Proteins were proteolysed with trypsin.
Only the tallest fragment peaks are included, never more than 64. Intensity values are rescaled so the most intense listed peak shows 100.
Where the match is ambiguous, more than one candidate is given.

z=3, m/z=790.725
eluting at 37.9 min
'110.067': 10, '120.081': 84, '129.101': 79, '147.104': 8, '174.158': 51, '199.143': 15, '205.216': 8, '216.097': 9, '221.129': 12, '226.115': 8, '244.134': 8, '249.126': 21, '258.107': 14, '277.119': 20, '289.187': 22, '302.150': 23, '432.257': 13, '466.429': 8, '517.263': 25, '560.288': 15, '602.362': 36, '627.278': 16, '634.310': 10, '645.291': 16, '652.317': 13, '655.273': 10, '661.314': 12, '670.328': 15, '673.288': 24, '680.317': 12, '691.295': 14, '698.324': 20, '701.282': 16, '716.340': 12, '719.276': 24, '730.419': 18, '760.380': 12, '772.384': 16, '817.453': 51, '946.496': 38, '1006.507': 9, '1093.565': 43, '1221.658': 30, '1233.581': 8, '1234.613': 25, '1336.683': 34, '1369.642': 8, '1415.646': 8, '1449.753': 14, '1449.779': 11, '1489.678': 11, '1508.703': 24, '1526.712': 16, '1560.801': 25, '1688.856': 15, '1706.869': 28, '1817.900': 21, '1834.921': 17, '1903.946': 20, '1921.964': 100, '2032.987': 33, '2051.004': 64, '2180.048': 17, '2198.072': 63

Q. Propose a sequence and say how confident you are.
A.
* ATFESQEQLDKFESQGLTGVR | almost certain

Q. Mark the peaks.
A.
| m/z | ion |
|---|---|
| 120.081 | immonium F |
| 216.097 | internal-SQ |
| 258.107 | internal-QE |
| 277.119 | internal-FE |
| 302.150 | b3-H2O |
| 432.257 | y4 |
| 602.362 | y6 |
| 730.419 | y7 |
| 817.453 | y8 |
| 946.496 | y9 |
| 1093.565 | y10 |
| 1221.658 | y11 |
| 1336.683 | y12 |
| 1449.779 | y13 |
| 1560.801 | y14-NH3 |
| 1688.856 | y15-H2O |
| 1706.869 | y15 |
| 1817.900 | y16-NH3 |
| 1834.921 | y16 |
| 1903.946 | y17-H2O |
| 1921.964 | y17 |
| 2032.987 | y18-H2O |
| 2051.004 | y18 |
| 2180.048 | y19-H2O |
| 2198.072 | y19 |

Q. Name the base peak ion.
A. The peak at m/z 1921.964 belongs to y17, i.e. the last 17 residues (SQEQLDKFESQGLTGVR), charge 1+.

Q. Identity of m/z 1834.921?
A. At m/z 1834.921: y16, corresponding to the last 16 residues (QEQLDKFESQGLTGVR), charge 1+.

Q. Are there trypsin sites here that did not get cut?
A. After K11; 1 in total.